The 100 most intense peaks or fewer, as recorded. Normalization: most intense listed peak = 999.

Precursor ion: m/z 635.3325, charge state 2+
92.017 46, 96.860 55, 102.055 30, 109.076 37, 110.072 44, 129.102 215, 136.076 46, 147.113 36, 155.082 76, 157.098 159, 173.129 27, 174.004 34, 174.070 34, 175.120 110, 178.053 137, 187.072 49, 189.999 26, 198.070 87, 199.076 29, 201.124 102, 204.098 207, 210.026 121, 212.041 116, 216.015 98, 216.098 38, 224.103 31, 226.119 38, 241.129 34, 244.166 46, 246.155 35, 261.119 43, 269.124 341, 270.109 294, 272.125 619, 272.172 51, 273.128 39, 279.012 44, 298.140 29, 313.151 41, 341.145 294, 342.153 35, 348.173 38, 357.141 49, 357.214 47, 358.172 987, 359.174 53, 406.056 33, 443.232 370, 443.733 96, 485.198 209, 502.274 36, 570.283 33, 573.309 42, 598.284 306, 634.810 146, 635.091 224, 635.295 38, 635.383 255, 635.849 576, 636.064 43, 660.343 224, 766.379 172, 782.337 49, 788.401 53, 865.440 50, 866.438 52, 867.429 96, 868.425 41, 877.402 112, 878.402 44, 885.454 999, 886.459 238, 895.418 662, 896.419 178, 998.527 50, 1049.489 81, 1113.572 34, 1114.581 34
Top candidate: GVDLPQSAAQQR, probability 99%
PTMs: none
Elemental formula: C52H88N18O19
Theoretical neutral mass: 1268.6473 Da
Precursor error: +2.5 ppm
Intensity explained: 41%
Bond coverage: 8 of 11
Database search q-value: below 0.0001
From protein: PvdL (pvdL, Q9I157)
Neutral mass: 1268.650 Da
Stretches of unproven order: G1-V2, A9-Q11
Fragment ions: 175.120 (y1); 502.274 (y4); 573.309 (y5); 660.343 (y6); 788.401 (y7); 885.454 (y8); 443.232 (y8²⁺); 1113.572 (y10); 157.098 (b2); 272.125 (b3); 129.102 (a2); 313.151 (int. PQS); 358.172 (int. QSAA); 273.128 (b3+i); 359.174 (int. QSAA+i); 443.733 (y8²⁺+i); 886.459 (y8+i); 1114.581 (y10+i)

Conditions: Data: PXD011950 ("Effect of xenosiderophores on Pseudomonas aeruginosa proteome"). organism=Pseudomonas aeruginosa PAO1. Cells lysed by sonication; protein precipitated with ammonium acetate in methanol, reduced, alkylated and digested with trypsin; nanoLC-MS/MS on an EASY-nLC 1000 with a Q Exactive Plus, label-free shotgun proteomics. Sample conditions: strain: PAO1; material: cell lysate; medium: iron-starvation medium. Protease: trypsin.